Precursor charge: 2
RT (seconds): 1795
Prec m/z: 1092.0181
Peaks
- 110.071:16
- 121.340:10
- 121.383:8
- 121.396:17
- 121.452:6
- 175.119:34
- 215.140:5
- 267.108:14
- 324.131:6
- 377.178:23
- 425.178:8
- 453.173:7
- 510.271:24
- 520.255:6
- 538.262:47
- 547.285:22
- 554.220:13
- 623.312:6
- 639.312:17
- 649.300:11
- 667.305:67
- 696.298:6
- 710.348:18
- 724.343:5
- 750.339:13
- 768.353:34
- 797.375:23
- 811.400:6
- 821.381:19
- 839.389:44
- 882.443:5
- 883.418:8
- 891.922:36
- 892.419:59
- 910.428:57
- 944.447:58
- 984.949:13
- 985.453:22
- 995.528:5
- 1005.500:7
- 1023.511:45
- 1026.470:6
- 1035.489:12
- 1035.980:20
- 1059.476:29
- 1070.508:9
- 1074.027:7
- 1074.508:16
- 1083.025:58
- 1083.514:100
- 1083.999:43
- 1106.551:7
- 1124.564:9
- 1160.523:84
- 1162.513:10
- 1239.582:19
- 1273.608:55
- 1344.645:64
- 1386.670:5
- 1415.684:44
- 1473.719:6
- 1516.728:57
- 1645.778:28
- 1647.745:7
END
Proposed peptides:
1. LTGEHETAAITDFSYGISDR, near certain
Formula: C94H143N25O35
Monoisotopic mass: 2182.0178 Da
Mass error: +1.7 ppm
Bonds covered: 15 of 19
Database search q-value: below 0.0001
Species: Cellulophaga lytica
Measured neutral mass: 2182.022 Da
Residues the ladder does not order: L1-T2, G3-E4, G16-I17, S18-D19
Identified fragments: imm. H = 110.071, y1 = 175.119, b2 = 215.140, int. EH = 267.108, int. GEH = 324.131, y3 = 377.178, int. TGEH = 425.178, int. GEHE = 453.173, a5 = 510.271, b5-H2O = 520.255, b5 = 538.262, y5 = 547.285, a6 = 639.312, b6-H2O = 649.300, b6 = 667.305, y6 = 710.348, b7-H2O = 750.339, b7 = 768.353, y7 = 797.375, a8 = 811.400, b8-H2O = 821.381, b8 = 839.389, y16 2+ = 891.922, b9-H2O = 892.419, b9 = 910.428, y8 = 944.447, y18 2+ = 984.949, y18 2+ isotope = 985.453, b10-H2O = 1005.500, b10 = 1023.511, y19-H2O 2+ = 1026.470, y9 = 1059.476, prec-NH3 2+ = 1083.514, b11-H2O = 1106.551, b11 = 1124.564, y10 = 1160.523, b12 = 1239.582, y11 = 1273.608, y12 = 1344.645, y13 = 1415.684, y14 = 1516.728, y15 = 1645.778

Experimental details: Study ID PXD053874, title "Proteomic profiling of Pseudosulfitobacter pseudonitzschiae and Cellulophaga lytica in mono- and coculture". Species in the dataset: Cellulophaga lytica and Pseudosulfitobacter pseudonitzschiae. Peptides were generated by digestion with trypsin. Note that the data were acquired on Orbitrap Exploris 480 with HCD fragmentation.